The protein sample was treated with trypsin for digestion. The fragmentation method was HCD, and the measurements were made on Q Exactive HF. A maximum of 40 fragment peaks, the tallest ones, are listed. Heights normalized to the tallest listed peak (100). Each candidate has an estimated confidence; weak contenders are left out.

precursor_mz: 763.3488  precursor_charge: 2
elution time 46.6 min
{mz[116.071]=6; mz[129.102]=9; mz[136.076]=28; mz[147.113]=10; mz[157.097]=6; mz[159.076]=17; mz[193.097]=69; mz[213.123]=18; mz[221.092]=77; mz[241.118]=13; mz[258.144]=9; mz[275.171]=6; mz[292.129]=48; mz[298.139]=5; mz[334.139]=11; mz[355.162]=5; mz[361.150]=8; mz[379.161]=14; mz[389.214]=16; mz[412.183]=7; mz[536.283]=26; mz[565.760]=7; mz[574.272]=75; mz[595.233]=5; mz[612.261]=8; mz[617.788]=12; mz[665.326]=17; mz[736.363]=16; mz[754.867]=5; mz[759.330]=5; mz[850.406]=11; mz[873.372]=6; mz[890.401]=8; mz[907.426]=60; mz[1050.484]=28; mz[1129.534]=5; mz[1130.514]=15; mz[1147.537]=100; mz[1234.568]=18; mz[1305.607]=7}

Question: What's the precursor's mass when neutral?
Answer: It is 1524.683 Da, since (m/z − 1.00728) × 2 gives that value.

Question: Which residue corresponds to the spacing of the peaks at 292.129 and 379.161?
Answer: Observed difference: 87.032. Matching residue: serine (S). Residue mass: 87.032.

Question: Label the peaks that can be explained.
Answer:
147.113  y1 +K
275.171  y2 +Q
389.214  y3 +N
536.283  y4 +F
665.326  y5 +E
736.363  y6 +A
850.406  y7 +N
907.426  y8 +G
1050.484  y9 +E[Methyl]
1147.537  y10 +P
574.272  y10^2+
1234.568  y11 +S
617.788  y11^2+
1305.607  y12 +A
221.092  b2 +GY
292.129  b3 +A
379.161  b4 +S
129.102  y1-H2O
258.144  y2-NH3
890.401  y8-NH3
1129.534  y10-H2O
1130.514  y10-NH3
565.760  y10-NH3^2+
361.150  b4-H2O
193.097  a2
159.076  int AS
213.123  int PE[Methyl]-CO
241.118  int PE[Methyl]
298.139  int PE[Methyl]G
412.183  int PE[Methyl]GN
612.261  int PE[Methyl]GNAE
136.076  imm. Y

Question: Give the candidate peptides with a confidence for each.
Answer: GYASPE[Methyl]GNAEFNQK (confidence 90%)

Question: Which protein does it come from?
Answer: Putative immunoreactive 43 kDa antigen PG32 (PBR_2501, D8DZE1), residues 312 to 325.

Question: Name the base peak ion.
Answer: mz=1147.537; ion=y10; description=the last 10 residues (PEGNAEFNQK), charge 1+